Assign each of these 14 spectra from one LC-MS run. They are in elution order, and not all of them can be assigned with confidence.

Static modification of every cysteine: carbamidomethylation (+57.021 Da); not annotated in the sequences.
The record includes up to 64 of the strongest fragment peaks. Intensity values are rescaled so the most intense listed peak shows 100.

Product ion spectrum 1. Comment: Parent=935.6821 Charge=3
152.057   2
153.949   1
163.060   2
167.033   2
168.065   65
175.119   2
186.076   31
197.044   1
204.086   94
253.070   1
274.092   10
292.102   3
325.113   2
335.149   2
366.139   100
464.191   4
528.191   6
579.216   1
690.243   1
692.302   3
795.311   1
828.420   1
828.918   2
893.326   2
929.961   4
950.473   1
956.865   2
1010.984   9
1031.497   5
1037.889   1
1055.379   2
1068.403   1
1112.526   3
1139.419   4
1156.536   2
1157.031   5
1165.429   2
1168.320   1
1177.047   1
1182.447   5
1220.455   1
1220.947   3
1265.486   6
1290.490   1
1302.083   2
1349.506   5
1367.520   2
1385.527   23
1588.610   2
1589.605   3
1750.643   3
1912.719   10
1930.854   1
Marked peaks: 366.14 [oxonium HexHexNAc] | 204.09 [oxonium HexNAc] | 168.07 [oxonium HexNAc-2H2O] | 186.08 [oxonium HexNAc-H2O] | 1385.53 [Y1] | 1912.72 [Y4] | 528.19 [oxonium Hex2HexNAc] | 1182.45 [Y0] | 464.19 [y3] | 692.30 [y5] | 1589.61 [Y2+i] | 335.15 [y2] | 175.12 [y1] | 956.87 [Y4^2] | 1588.61 [Y2] | 1037.89 [Y5^2] | 1068.40 [y8] | 579.22 [y4]
Hits:
- NCTDIDECR with an N-glycan of about 1623 Da, composition not settled [good, 90%]

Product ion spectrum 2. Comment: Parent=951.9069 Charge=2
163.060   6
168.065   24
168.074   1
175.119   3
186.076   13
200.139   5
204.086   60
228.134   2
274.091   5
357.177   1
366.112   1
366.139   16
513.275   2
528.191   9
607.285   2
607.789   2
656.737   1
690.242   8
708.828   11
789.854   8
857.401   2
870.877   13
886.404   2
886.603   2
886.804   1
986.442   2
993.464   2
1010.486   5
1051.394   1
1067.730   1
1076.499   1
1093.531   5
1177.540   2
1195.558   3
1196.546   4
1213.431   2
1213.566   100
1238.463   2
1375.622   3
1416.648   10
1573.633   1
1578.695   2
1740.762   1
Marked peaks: 1213.57 [Y1] | 204.09 [oxonium HexNAc] | 168.07 [oxonium HexNAc-2H2O] | 366.14 [oxonium HexHexNAc] | 186.08 [oxonium HexNAc-H2O] | 870.88 [Y4^2] | 708.83 [Y2^2] | 1416.65 [Y2] | 528.19 [oxonium Hex2HexNAc] | 789.85 [Y3^2] | 1010.49 [Y0] | 200.14 [a2] | 175.12 [y1] | 228.13 [b2] | 607.79 [Y1^2+i] | 607.29 [Y1^2] | 1578.70 [Y3] | 357.18 [b3] | 1740.76 [Y4]
Hits:
- NIETN(+892.32)YTR [good, 90%]
Theoretical neutral mass: 1901.8001 Da; Precursor error: -0.4 ppm; Backbone bonds with an ion: 3 of 7

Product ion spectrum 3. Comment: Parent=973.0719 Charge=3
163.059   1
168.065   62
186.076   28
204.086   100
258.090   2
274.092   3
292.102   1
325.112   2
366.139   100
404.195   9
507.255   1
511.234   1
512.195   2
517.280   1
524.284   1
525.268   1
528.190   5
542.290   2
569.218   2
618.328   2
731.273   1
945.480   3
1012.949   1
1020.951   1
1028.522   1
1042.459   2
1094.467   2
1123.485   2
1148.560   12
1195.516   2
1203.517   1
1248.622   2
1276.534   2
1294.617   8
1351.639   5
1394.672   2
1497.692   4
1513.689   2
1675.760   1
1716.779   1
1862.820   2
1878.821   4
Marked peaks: 204.09 [oxonium HexNAc] | 366.14 [oxonium HexHexNAc] | 168.07 [oxonium HexNAc-2H2O] | 186.08 [oxonium HexNAc-H2O] | 1148.56 [Y1] | 404.20 [y3] | 1294.62 [Y1+Fuc] | 1351.64 [Y2] | 528.19 [oxonium Hex2HexNAc] | 1497.69 [Y2+Fuc] | 945.48 [Y0] | 512.20 [oxonium HexHexNAcFuc] | 618.33 [y5] | 258.09 [int PC] | 1513.69 [Y3] | 542.29 [b6] | 525.27 [b6-17] | 517.28 [y4] | 1675.76 [Y4] | 524.28 [b6-18]
Hits:
- GGNVTLPCK, glycosylated (about 1972 Da of glycan, composition uncertain) [good, 90%]

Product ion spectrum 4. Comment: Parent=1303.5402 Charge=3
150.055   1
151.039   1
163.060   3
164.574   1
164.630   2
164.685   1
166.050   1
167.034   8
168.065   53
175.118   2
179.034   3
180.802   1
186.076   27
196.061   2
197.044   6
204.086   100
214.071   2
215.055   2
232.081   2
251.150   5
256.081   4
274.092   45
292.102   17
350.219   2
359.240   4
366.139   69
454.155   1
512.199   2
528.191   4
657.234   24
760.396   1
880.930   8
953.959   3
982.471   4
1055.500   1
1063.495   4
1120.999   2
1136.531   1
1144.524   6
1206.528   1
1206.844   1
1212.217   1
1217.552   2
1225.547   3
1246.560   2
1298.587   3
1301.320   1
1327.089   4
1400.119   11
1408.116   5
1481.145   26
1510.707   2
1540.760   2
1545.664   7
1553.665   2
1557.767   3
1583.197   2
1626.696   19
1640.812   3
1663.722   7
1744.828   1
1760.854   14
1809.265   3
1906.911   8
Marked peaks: 204.09 [oxonium HexNAc] | 366.14 [oxonium HexHexNAc] | 168.07 [oxonium HexNAc-2H2O] | 274.09 [oxonium NeuAc-H2O] | 186.08 [oxonium HexNAc-H2O] | 657.23 [oxonium HexHexNAcNeuAc] | 292.10 [oxonium NeuAc] | 1760.85 [Y1] | 880.93 [Y1^2] | 1906.91 [Y1+Fuc] | 1144.52 [Y4^2] | 251.15 [b2] | 528.19 [oxonium Hex2HexNAc] | 359.24 [y3] | 1063.50 [Y3^2] | 982.47 [Y2^2] | 953.96 [Y1+Fuc^2] | 1225.55 [Y5^2] | 1557.77 [Y0] | 175.12 [y1] | 350.22 [b3] | 512.20 [oxonium HexHexNAcFuc] | 1055.50 [Y2+Fuc^2] | 760.40 [y8]
Hits:
- LHVGNYN(+2350.83)GTAGDALR [good, 90%]
Theoretical neutral mass: 3907.5999 Da; Precursor error: -0.3 ppm; Backbone bonds with an ion: 5 of 14

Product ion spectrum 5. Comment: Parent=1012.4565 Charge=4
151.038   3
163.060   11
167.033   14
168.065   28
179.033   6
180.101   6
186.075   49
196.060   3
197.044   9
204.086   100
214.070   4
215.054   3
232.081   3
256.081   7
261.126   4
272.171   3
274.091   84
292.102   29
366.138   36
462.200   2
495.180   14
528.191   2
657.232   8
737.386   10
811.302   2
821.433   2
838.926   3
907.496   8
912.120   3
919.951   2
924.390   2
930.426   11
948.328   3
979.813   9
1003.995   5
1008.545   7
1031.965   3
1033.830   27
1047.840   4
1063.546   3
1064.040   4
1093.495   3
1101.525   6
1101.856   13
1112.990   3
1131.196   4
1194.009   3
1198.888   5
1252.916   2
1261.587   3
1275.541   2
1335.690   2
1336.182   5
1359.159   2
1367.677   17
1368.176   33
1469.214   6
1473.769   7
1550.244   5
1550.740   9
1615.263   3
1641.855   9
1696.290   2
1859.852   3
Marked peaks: no assignments
Hits: unknown

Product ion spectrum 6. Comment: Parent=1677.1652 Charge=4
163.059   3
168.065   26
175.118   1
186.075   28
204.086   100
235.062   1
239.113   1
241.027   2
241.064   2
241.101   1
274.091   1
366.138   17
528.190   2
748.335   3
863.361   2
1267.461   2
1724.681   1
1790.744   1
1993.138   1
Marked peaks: no assignments
Hits: unknown

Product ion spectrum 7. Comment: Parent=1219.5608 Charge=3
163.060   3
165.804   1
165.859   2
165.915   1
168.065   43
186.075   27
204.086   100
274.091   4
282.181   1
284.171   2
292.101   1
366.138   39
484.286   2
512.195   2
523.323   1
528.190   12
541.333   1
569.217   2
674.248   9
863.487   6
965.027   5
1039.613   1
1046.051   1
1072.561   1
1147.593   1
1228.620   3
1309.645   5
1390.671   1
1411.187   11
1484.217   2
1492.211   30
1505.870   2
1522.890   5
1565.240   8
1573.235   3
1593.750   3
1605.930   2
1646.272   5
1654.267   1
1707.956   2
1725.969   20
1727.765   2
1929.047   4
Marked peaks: 204.09 [oxonium HexNAc] | 168.07 [oxonium HexNAc-2H2O] | 366.14 [oxonium HexHexNAc] | 186.08 [oxonium HexNAc-H2O] | 1725.97 [Y1] | 528.19 [oxonium Hex2HexNAc] | 863.49 [Y1^2] | 1522.89 [Y0] | 965.03 [Y2^2] | 1929.05 [Y2] | 512.20 [oxonium HexHexNAcFuc] | 284.17 [y2] | 484.29 [y4] | 1046.05 [Y3^2] | 541.33 [b6] | 1039.61 [b11] | 523.32 [b6-18] | 282.18 [b3-18]
Hits:
- VVTVAALGTNISIHK, glycosylated (about 2134 Da of glycan, composition uncertain) [good, 90%]

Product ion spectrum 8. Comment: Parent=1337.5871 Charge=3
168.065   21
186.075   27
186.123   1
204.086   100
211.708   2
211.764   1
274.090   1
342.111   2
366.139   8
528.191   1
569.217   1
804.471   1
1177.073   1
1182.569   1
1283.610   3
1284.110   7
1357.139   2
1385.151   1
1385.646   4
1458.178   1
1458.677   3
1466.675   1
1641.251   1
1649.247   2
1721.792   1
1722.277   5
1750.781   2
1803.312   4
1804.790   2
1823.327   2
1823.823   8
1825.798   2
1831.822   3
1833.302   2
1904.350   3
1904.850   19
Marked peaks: no assignments
Hits: no reliable match

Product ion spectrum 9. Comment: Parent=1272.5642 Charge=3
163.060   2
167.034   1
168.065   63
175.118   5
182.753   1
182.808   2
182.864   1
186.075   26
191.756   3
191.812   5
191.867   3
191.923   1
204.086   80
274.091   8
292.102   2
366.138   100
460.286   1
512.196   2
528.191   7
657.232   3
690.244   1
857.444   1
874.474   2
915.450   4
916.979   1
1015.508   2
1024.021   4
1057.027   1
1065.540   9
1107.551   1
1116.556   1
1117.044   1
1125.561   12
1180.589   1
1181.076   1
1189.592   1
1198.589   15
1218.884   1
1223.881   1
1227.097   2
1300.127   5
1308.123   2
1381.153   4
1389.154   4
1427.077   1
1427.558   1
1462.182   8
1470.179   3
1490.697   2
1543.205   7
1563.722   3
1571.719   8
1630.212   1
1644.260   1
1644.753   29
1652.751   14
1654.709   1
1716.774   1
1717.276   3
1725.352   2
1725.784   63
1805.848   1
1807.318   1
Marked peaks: no assignments
Hits: unassigned

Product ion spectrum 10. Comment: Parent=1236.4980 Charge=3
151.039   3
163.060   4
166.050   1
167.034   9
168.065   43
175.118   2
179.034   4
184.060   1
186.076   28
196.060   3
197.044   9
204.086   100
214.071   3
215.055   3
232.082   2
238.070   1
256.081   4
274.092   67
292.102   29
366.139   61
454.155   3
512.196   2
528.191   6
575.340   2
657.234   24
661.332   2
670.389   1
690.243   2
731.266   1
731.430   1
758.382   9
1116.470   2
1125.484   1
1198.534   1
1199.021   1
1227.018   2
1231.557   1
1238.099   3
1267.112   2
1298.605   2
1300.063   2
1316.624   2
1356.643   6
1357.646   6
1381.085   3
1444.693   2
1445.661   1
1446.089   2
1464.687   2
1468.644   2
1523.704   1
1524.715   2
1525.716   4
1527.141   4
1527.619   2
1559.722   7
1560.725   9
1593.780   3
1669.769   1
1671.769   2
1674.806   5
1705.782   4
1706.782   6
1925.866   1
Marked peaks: no assignments
Hits: unassigned

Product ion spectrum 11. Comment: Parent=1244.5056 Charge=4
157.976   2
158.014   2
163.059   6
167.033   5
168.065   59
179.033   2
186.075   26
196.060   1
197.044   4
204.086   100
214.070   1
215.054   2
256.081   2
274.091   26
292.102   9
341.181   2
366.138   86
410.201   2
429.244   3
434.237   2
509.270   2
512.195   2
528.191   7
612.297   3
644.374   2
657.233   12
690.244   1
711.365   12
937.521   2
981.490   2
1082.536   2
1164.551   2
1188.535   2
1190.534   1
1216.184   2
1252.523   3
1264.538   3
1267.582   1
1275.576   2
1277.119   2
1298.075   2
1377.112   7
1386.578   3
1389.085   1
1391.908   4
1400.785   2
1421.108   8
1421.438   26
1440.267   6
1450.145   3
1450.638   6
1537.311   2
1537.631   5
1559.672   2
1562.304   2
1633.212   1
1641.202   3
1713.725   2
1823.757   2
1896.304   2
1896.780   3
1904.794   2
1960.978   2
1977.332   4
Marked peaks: no assignments
Hits: none found

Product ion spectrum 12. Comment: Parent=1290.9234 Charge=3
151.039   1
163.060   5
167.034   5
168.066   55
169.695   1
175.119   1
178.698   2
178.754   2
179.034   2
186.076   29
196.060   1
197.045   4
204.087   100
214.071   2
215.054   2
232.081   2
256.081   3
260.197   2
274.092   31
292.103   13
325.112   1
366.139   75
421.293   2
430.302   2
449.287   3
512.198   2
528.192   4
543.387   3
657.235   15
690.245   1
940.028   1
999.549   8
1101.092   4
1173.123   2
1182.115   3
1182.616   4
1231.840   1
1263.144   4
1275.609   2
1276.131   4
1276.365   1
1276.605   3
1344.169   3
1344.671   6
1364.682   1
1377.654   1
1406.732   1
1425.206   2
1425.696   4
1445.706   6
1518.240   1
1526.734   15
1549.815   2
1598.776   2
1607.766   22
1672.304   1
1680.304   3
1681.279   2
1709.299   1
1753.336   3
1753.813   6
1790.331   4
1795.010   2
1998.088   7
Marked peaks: 204.09 [oxonium HexNAc] | 366.14 [oxonium HexHexNAc] | 168.07 [oxonium HexNAc-2H2O] | 274.09 [oxonium NeuAc-H2O] | 186.08 [oxonium HexNAc-H2O] | 657.24 [oxonium HexHexNAcNeuAc] | 292.10 [oxonium NeuAc] | 999.55 [Y1^2] | 1998.09 [Y1] | 1344.67 [Y5^2+i] | 1263.14 [Y4^2] | 1182.62 [Y3^2+i] | 528.19 [oxonium Hex2HexNAc] | 1101.09 [Y2^2] | 449.29 [b4] | 543.39 [y5] | 1182.12 [Y3^2] | 1344.17 [Y5^2] | 421.29 [a4] | 1795.01 [Y0] | 260.20 [y2] | 430.30 [y4]
Hits:
- VVLHPNYSQVDIGLIK with an N-glycan of about 2076 Da, composition not settled [good, 90%]

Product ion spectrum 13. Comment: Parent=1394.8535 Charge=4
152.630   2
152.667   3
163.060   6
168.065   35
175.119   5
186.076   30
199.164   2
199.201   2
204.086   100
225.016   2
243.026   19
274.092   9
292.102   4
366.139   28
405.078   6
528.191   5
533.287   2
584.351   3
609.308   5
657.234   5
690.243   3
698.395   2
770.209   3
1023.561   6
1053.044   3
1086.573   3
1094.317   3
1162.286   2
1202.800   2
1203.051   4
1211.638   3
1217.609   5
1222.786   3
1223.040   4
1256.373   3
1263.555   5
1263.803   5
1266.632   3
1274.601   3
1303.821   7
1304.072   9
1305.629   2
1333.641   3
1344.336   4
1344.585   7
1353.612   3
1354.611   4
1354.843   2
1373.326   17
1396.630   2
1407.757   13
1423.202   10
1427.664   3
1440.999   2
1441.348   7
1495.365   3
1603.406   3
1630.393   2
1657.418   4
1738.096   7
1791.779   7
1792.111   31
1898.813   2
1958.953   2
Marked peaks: no assignments
Hits: unassigned

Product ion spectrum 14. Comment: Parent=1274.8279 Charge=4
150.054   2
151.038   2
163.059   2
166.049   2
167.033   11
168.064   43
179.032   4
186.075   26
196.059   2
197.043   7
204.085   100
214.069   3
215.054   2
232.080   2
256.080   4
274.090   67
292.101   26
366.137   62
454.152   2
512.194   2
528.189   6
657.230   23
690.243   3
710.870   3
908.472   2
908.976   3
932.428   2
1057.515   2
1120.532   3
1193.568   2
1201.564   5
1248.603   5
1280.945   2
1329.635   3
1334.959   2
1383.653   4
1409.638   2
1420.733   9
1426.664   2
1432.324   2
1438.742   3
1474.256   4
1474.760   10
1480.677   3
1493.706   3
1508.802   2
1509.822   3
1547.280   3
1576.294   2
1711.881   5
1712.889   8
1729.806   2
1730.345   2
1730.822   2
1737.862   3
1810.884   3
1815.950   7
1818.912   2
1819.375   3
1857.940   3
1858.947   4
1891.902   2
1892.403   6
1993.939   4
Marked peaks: no assignments
Hits: no peptide assigned

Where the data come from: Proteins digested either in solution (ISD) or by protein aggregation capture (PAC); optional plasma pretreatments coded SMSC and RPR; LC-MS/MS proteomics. Peptides were generated by digestion with trypsin. The data were collected using HCD fragmentation.